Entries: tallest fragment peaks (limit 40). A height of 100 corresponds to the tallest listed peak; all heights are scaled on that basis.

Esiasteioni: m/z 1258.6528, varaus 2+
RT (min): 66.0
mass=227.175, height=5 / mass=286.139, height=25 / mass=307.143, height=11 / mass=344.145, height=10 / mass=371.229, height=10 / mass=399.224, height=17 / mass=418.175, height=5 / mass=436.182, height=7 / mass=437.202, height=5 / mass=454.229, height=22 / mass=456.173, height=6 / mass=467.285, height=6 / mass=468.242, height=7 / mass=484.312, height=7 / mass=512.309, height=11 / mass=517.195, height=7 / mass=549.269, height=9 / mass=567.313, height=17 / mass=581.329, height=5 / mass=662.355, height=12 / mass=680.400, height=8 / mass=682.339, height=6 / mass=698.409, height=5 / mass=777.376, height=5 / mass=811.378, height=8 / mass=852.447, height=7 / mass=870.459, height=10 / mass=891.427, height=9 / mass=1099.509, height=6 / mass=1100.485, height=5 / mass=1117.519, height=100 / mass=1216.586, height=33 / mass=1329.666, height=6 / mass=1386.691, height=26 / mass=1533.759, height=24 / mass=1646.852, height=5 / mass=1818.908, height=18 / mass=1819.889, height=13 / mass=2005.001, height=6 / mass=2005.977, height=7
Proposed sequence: LGDLLSVGDIFGIVPENDLLEC(cam)K
Conf.: 99%
PTMs: carbamidomethylation on C22
Theoretical neutral mass: 2515.2880 Da
Explained intensity: 80%
Backbone bonds with an ion: 16 of 22
Observed mass: 2515.291 Da
Residues the ladder does not order: L1-D3, S6-V7, G8-D9, P15-E16, C22-K23
Peaks accounted for:
1117.519,y9+
1216.586,y10+
1386.691,y12+
286.139,b3+
1533.759,y13+
1818.908,y16+
399.224,b4+
662.355,y5+
512.309,b5+
307.143,y2+
870.459,b9+
371.229,a4+
549.269,y4+
891.427,y7+
680.400,b7-H2O+
484.312,a5+
852.447,b9-H2O+
436.182,y3+
456.173,int(PEND)
1099.509,y9-H2O+
2005.001,y18+
682.339,int(PENDLL)
1329.666,y11+
1646.852,y14+
418.175,y3-H2O+
698.409,b7+
777.376,y6+
581.329,b6-H2O+
1100.485,y9-NH3+
227.175,int(LL)

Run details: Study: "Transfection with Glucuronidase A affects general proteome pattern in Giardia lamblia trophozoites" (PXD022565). The sample was prepared from Giardia duodenalis assemblage B. The study tests how stable transfection with a plasmid expressing a foreign gene (E. coli glucuronidase A, GusA, with a puromycin resistance marker) changes the whole proteome of Giardia lamblia WBC6 trophozoites. Untransfected and GusA-transfected trophozoites were compared by label-free shotgun proteomics with three biological replicates each and three repeat injections. Experimental condition: strain: WBC6; material: trophozoites; genotype: wild type (untransfected); medium: modified TYI-S-33. The proteins were cleaved with trypsin. Acquisition details: instrument Q Exactive HF, fragmentation HCD.